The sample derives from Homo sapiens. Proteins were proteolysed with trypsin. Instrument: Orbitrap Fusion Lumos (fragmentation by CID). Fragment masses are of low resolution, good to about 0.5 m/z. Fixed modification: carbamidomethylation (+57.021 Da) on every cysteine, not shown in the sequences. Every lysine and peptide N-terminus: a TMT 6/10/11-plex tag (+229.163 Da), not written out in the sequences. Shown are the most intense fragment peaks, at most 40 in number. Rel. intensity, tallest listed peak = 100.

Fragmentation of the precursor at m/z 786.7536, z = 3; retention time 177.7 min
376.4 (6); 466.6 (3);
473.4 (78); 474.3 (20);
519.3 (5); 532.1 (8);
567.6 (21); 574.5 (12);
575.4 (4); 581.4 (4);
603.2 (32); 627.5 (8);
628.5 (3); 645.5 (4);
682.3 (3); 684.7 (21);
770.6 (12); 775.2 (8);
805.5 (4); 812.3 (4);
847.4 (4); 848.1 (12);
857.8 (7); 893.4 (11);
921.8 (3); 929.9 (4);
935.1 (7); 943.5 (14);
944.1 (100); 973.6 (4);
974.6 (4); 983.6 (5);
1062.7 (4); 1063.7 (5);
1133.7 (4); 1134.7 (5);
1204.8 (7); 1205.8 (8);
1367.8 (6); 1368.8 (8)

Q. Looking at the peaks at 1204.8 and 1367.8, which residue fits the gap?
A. They sit 163.0 apart, and that matches tyrosine (Y) (residue mass 163.1).

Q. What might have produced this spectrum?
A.
1) YSTPASLLAAYDACATPK (0.99)

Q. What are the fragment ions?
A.
- y1+, 376.4
- y2+, 473.4
- y2+ 13C, 474.3
- b9++, 567.6
- y3+, 574.5
- y3+ 13C, 575.4
- b3+, 581.4
- b10++, 603.2
- y4-H2O+, 627.5
- y4+, 645.5
- b11++, 684.7
- b16++, 943.5
- y7-H2O+, 973.6
- b8+, 1062.7
- b9+, 1133.7
- b10+, 1204.8
- b11+, 1367.8

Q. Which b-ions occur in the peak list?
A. b3, b8, b9, b10, b11 and b16.

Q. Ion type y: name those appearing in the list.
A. y1, y2, y3 and y4.

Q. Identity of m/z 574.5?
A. m/z 574.5 is due to y3+, that is, the last 3 residues (TPK), charge 1+.

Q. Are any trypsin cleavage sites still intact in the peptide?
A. No, none.